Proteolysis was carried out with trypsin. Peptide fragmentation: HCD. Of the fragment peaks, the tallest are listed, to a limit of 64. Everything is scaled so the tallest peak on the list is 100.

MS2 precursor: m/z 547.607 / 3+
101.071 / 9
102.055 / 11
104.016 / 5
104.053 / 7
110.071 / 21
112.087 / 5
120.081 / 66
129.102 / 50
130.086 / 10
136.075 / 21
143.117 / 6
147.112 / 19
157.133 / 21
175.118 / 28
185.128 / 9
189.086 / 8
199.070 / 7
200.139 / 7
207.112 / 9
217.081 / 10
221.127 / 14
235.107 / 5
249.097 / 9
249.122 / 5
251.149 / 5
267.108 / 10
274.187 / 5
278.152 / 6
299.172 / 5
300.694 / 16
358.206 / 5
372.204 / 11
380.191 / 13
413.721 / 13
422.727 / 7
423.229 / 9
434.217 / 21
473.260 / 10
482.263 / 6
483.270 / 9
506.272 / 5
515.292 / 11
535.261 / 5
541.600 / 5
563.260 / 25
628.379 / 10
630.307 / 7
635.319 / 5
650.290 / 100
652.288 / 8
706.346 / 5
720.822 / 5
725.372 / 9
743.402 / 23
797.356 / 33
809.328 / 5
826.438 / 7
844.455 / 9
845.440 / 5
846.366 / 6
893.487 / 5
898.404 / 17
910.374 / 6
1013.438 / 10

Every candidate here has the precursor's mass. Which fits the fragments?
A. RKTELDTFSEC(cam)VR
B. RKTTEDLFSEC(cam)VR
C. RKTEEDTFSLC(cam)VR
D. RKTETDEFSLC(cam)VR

A, which is RKTELDTFSEC(cam)VR.

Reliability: 99%
Labelled peaks: 102.055 imm E, 112.087 imm R-17, 120.081 imm F, 175.118 y1, 189.086 internal DT-28, 199.070 internal DT-18, 207.112 internal FS-28, 217.081 internal DT, 221.127 internal TF-28, 235.107 internal FS, 249.122 internal TF, 274.187 y2, 372.204 b6(2+), 413.721 b7-18(2+), 422.727 b7(2+), 434.217 y3, 515.292 b4, 541.600 parent-18(3+), 563.260 y4, 628.379 b5, 650.290 y5, 743.402 b6, 797.356 y6, 826.438 b7-18, 844.455 b7, 898.404 y7, 1013.438 y8